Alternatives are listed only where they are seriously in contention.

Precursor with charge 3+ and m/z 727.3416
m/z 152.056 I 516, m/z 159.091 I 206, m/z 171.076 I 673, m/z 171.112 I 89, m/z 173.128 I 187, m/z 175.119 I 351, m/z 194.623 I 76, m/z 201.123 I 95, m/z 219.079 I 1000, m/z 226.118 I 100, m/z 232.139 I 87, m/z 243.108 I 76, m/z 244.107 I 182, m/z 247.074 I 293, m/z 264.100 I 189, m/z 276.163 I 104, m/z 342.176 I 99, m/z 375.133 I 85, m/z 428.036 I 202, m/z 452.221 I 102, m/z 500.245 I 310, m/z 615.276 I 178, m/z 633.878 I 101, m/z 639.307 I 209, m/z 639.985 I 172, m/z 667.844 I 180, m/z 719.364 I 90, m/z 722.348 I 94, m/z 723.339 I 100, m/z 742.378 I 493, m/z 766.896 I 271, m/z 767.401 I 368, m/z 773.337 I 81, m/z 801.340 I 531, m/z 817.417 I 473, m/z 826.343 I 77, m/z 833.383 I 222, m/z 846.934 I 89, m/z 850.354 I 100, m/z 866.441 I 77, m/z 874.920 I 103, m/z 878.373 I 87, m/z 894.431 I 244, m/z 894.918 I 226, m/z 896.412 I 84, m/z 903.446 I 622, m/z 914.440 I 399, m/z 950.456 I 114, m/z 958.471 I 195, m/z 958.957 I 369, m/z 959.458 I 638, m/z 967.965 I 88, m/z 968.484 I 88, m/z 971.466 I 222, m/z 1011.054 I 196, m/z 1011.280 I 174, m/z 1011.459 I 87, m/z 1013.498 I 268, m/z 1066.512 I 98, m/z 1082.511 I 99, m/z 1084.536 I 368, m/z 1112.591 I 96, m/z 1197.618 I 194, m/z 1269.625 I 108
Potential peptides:
- DMQGDTPTHLAVIWDHSEK (firm)
Elemental formula: C94H142N26O32S
Calculated mass: 2179.0004 Da
Mass error: +1.2 ppm
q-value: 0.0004
Protein: DNA polymerase I (polA, A0A0H3CCK5)
Protein positions: 68-86
Taxon: Caulobacter vibrioides
Precursor neutral mass: 2179.003 Da
Assigned peaks: {"y4": 500.245, "y5 +D": 615.276, "y6 +W": 801.340, "y7 +I": 914.440, "y8 +V": 1013.498, "y9 +A": 1084.536, "y10 +L": 1197.618, "y11^2 +H": 667.844, "y13^2 +PT": 766.896, "y14^2 +T": 817.417, "y15^2 +D": 874.920, "y16^2 +G": 903.446, "b2 +DM": 247.074, "b3 +Q": 375.133, "y7-H2O": 896.412, "y9-H2O": 1066.512, "y16-H2O^2": 894.431, "y16-NH3^2": 894.918, "y17-H2O^2": 958.471, "y17-NH3^2": 958.957, "a2": 219.079, "internal AV": 171.112, "imm(W)": 159.091, "y13^2 isotope": 767.401, "y17-NH3^2 isotope": 959.458}

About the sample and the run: The sample is from Caulobacter vibrioides NA1000. Experimental condition: strain: NA1000; material: cells; genotype: wild type; time: exponential phase; medium: PYE; extract: SCX fraction, IMAC phosphopeptide enrichment. Protein digestion was performed with trypsin. Fragmentation: HCD; instrument: Q Exactive.